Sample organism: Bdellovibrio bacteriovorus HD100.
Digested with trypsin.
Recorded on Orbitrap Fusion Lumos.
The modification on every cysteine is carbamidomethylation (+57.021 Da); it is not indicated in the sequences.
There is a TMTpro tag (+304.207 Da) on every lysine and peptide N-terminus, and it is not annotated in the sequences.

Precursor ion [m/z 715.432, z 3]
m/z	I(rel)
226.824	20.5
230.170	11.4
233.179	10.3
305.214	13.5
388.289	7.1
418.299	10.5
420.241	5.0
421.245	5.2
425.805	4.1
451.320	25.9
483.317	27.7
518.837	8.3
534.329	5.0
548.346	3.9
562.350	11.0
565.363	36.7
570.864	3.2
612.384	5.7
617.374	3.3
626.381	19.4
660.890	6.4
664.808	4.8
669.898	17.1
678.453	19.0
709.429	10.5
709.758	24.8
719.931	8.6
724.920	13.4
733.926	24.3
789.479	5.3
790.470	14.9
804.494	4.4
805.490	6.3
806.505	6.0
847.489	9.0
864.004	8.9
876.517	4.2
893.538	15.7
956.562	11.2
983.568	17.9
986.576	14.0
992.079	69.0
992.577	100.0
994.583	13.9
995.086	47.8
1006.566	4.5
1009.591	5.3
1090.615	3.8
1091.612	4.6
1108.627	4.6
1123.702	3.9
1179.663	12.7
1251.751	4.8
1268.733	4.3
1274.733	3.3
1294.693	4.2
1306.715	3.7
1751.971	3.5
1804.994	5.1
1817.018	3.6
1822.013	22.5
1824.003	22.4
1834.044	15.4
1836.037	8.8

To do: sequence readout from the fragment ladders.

Precursor: m/z 715.432; charge: 3+; neutral mass: 2143.274 Da.

y ladder, read from the C-terminal end, beginning with water plus a proton (19.018):
y1 451.320: +432.302 = K(+304.21)
y2 565.363: +114.043 = N
y3 678.453: +113.090 = L/I
y4 806.505: +128.052 = Q
y5 893.538: +87.033 = S
y7 1108.627: +215.089 = a gap that may be N + T, or Q + S (this step gives no order)
y8 1179.663: +71.036 = A
y9 1294.693: +115.030 = D
From the last y ion to the intact peptide (MH+): 849.59 = a gap that may be K(+304.21) + L/I, after taking off the terminal +304.21 (this step gives no order)

From the N-terminus, the b series, with one proton (1.007) as its origin:
b1 418.299: +417.292 = L/I with the terminal +304.21
b 1123.702: +705.403 = an unread stretch
b 1251.751: +128.049 = Q

Across the two ladders, b 418.299 to the complement of y 1294.693: 432.30 = K(+304.21)
Across the two ladders, b 1123.702 to the complement of y 1108.627: 87.04 = S

The sequence assigned to this spectrum is LKDASQSQLNK, and its computed mass is 2143.278 Da. The steps do not tell L from I, so the letters chosen there are not shown by the ladders.

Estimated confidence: 99%
Fragment matches:
mz,ion
451.32,y1 +K
565.36,y2 +N
678.45,y3 +L
806.51,y4 +Q
893.54,y5 +S
1108.63,y7 +SQ
1179.66,y8 +A
1294.69,y9 +D
864.00,y10 2+ +K
418.30,b1 +L
425.81,b2 2+ +K
483.32,b3 2+ +D
518.84,b4 2+ +A
1123.70,b5 +S
562.35,b5 2+
1251.75,b6 +Q
626.38,b6 2+
669.90,b7 2+ +S
733.93,b8 2+ +Q
790.47,b9 2+ +L
847.49,b10 2+ +N
789.48,y4-NH3
876.52,y5-NH3
1090.62,y7-H2O
1091.61,y7-NH3
617.37,b6-H2O 2+
660.89,b7-H2O 2+
724.92,b8-H2O 2+
709.43,precursor-H2O 3+
709.76,precursor-NH3 3+
305.21,intact tag